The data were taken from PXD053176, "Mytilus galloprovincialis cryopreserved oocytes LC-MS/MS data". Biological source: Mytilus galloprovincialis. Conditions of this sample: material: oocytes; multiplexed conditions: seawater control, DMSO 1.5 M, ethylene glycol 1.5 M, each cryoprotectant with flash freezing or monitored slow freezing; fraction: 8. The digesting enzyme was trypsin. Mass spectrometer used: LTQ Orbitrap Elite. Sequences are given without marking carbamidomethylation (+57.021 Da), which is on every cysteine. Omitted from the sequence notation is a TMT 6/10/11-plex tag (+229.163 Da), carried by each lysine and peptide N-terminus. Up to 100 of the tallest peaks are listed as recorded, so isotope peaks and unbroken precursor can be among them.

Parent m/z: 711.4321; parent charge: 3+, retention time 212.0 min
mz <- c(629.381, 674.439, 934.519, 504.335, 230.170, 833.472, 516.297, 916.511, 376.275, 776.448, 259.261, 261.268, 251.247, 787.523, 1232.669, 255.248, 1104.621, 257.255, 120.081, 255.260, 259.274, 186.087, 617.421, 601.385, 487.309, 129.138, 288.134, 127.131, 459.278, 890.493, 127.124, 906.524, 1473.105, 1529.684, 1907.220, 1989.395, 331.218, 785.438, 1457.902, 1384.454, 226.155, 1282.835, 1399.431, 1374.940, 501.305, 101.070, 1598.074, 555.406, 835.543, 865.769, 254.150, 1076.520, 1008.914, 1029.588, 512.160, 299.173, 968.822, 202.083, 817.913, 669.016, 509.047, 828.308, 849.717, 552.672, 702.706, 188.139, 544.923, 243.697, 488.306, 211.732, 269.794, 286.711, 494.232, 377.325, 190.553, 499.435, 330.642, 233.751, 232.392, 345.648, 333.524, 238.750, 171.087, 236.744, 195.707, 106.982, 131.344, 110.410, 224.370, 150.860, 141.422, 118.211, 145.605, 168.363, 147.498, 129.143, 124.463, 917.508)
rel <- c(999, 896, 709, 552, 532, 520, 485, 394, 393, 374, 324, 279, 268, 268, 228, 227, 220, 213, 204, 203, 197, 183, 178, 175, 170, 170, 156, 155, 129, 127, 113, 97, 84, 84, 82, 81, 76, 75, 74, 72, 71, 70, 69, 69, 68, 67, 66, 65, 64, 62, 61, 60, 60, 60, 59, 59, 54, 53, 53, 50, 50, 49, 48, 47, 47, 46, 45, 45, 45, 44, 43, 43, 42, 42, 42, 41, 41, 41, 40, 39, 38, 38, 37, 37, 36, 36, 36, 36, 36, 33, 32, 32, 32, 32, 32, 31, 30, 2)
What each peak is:
* 376.275 = y1 +K
* 504.335 = y2 +Q
* 617.421 = y3 +L
* 674.439 = y4 +G
* 787.523 = y5 +L
* 331.218 = b1 +T
* 459.278 = b2 +Q
* 516.297 = b3 +G
* 629.381 = b4 +I
* 776.448 = b5 +F
* 833.472 = b6 +G
* 934.519 = b7 +T
* 1104.621 = b9 +IG
* 1232.669 = b10 +Q
* 487.309 = y2-NH3
* 916.511 = b7-H2O
* 1029.588 = b8-H2O
* 488.306 = a3
* 601.385 = a4
* 906.524 = a7
* 186.087 = int(QG)
* 299.173 = int(QGI)
* 101.070 = imm. Q
* 120.081 = imm. F
* 230.170 = intact tag
* 127.124 = reporter ion
* 127.131 = reporter ion
* 129.138 = reporter ion
* 129.143 = reporter ion
* 917.508 = b7-H2O+i
Hits:
1. TQGIFGTIGQLLGLQK (99%)
Formula: C92[13C]8H168N22[15N]2O26; Calculated monoisotopic mass: 2131.2771 Da; Error: -1.2 ppm; Bond coverage: 14 of 15; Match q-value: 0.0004; Protein: Cytochrome b-c1 complex subunit 7 (MGAL_10B088253, A0A8B6FTK6); Protein's organism: Mytilus galloprovincialis; Order not shown by the fragments: I8-G9